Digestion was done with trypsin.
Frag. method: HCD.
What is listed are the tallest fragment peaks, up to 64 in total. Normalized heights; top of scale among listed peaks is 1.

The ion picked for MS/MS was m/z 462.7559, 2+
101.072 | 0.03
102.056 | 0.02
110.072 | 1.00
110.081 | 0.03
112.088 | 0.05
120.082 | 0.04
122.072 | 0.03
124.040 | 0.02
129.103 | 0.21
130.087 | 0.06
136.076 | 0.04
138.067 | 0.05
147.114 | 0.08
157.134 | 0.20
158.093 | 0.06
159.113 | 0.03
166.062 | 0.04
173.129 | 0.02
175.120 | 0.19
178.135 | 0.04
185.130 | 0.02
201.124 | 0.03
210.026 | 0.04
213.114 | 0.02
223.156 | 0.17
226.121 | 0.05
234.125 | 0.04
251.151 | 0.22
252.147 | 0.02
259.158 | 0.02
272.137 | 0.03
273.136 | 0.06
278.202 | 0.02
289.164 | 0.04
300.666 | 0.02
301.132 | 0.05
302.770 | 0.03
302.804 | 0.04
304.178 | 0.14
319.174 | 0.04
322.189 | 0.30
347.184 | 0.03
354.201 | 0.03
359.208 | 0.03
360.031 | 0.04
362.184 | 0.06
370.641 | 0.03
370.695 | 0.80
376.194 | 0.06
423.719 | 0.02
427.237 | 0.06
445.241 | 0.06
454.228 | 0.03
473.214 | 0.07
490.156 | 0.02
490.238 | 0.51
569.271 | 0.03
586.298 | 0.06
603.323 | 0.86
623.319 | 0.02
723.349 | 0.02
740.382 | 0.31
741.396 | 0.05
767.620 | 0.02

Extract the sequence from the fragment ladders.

The precursor ion at m/z 462.7559 carries charge 2+, so its neutral mass is 923.497 Da.

y ions in order from the C-terminus, measured from water plus a proton (19.018):
y1 175.120: +156.102 = R
y2 289.164: +114.044 = N
y3 376.194: +87.030 = S
y4 490.238: +114.044 = N
y5 603.323: +113.085 = L/I
y6 740.382: +137.059 = H
Last y ion to whole peptide (MH+): 184.12 = a gap that could be A + L/I

The b series is read from the N-terminus and starts from a proton (1.007):
b2 185.130: +184.123 = a gap that could be A + L/I
b3 322.189: +137.059 = H

The steps fix {184.123}HLNSNR, where a mass stands for residues that they leave open. L stands for leucine or isoleucine, which have the same mass.

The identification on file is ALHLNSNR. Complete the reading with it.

The gap of 184.123 is AL, calculated 184.121.
The peptide's calculated mass is 923.494 Da.

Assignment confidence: 0.99
Marked peaks: 175.120 = y1, 289.164 = y2, 376.194 = y3, 490.238 = y4, 603.323 = y5, 740.382 = y6, 370.695 = y6^2, 427.237 = y7^2, 185.130 = b2, 322.189 = b3, 158.093 = y1-NH3, 272.137 = y2-NH3, 473.214 = y4-NH3, 586.298 = y5-NH3, 362.184 = y6-NH3^2, 304.178 = b3-H2O, 157.134 = a2, 223.156 = int LH-CO, 251.151 = int LH, 110.072 = immonium H, 112.088 = immonium R-NH3